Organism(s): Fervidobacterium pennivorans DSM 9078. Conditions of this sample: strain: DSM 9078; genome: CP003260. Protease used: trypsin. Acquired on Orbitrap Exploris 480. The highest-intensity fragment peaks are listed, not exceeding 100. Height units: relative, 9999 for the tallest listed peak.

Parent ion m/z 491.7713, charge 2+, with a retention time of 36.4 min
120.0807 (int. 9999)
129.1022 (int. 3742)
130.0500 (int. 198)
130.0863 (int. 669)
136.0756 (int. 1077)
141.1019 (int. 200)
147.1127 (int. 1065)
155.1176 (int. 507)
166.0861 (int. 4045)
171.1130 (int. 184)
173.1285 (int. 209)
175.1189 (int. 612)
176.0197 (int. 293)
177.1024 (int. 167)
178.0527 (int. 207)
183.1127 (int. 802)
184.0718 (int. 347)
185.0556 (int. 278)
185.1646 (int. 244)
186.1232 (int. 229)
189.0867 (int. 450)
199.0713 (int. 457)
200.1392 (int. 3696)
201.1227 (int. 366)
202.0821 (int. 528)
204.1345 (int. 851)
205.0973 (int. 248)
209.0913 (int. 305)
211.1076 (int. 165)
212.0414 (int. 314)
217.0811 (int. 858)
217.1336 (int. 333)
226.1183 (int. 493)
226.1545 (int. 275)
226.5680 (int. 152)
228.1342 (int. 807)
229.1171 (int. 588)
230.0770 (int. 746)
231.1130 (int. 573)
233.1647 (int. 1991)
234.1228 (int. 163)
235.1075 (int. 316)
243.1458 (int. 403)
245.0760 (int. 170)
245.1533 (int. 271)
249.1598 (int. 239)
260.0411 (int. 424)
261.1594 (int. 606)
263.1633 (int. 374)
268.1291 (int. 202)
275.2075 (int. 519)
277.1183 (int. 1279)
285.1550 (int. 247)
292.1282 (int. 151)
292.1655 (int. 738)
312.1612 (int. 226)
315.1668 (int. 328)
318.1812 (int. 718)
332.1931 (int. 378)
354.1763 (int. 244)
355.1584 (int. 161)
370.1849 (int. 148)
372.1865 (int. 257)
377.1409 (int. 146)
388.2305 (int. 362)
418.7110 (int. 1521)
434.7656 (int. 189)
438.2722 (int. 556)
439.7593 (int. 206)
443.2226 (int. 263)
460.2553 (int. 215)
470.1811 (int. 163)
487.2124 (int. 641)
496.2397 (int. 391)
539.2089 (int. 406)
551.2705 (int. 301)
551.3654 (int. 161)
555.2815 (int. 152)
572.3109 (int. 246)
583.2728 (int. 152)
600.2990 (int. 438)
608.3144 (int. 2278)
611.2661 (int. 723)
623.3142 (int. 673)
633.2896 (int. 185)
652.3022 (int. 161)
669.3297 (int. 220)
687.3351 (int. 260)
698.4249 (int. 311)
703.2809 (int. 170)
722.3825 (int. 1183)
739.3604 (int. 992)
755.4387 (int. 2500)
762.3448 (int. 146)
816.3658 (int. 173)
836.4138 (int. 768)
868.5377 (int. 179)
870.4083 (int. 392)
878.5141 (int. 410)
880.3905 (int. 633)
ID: FIVYQQGK
Est. probability: 0.90
Molecular formula: C47H71N11O12; Error: -0.3 ppm; Bonds covered: 6 of 7; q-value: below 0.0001; Neutral mass: 981.528 Da; Specificity: one end was not made by the enzyme; Order taken from the database: F1-I2
Assignments: y1 147.1127 | y2 204.1345 | y3 332.1931 | y4 460.2553 | y5 623.3142 | y5^2 312.1612 | y6 722.3825 | b2 261.1594 | y1-H2O 129.1022 | y1-NH3 130.0863 | y2-H2O 186.1232 | y3-NH3 315.1668 | y4-NH3 443.2226 | b2-H2O 243.1458 | a2 233.1647 | F immonium 120.0807 | Y immonium 136.0756